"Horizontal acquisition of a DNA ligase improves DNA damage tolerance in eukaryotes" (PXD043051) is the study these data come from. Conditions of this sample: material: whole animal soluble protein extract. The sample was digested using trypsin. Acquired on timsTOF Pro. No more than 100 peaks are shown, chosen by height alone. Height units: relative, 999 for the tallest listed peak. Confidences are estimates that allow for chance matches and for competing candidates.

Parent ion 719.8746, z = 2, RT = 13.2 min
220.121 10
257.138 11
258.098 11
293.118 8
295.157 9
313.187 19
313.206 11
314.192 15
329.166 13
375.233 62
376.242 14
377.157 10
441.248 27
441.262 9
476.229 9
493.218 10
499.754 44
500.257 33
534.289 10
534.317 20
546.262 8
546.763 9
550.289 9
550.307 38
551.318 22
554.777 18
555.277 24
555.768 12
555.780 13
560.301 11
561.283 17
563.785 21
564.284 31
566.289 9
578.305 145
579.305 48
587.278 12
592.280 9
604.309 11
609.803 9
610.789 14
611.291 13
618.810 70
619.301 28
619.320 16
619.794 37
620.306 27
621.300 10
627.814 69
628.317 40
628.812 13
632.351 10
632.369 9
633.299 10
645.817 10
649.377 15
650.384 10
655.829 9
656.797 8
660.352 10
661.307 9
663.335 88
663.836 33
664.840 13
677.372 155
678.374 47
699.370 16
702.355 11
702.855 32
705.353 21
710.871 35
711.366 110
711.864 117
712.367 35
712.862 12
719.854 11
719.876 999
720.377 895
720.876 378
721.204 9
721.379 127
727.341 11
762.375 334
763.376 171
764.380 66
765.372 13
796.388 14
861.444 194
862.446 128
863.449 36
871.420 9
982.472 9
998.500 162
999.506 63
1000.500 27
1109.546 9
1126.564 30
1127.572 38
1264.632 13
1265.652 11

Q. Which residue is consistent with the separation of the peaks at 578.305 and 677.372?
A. The gap comes to 99.067. The residue that fits is valine (V), residue mass 99.068.

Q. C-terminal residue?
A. R (arginine).

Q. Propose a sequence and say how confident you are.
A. LAQQHVGTNDSLR
Match confidence: high

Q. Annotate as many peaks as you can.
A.
y3	375.23
y5	604.31
y6	705.35
y7	762.38
y8	861.44
y9	998.50
y9 2+	499.75
y10	1126.56
y10 2+	563.79
y11 2+	627.81
y12 2+	663.34
b3	313.19
b4	441.25
b5	578.31
b6	677.37
b12	1264.63
y5-NH3	587.28
y10-NH3	1109.55
y10-H2O 2+	554.78
y10-NH3 2+	555.28
y11-H2O 2+	618.81
y11-NH3 2+	619.30
b5-H2O	560.30
b5-NH3	561.28
b6-NH3	660.35
a5	550.31
a6	649.38
precursor-H2O 2+	710.87
precursor-NH3 2+	711.37
precursor 2+	719.88
y9 2+ isotope	500.26
y10-NH3 2+ isotope	555.78
b5 isotope	579.31
y11 2+ isotope	628.32
a6 isotope	650.38
y12 2+ isotope	663.84
b6 isotope	678.37
precursor-NH3 2+ isotope	711.86
precursor-NH3 2+ 2nd isotope	712.37
precursor-NH3 2+ 3rd isotope	712.86
precursor 2+ isotope	720.38
precursor 2+ 2nd isotope	720.88
precursor 2+ 3rd isotope	721.38
y7 isotope	763.38
y7 2nd isotope	764.38
y8 isotope	862.45
y8 2nd isotope	863.45
y9 isotope	999.51
y10 isotope	1127.57

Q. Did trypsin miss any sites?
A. No.

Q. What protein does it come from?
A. Protein transport protein Sec31A (XAT740_LOCUS51358, A0A816D1M8, Adineta ricciae), residues 642 to 654 (shared; other genes: 1).

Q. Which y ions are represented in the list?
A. y3, y5, y6, y7, y8, y9, y10, y11 and y12.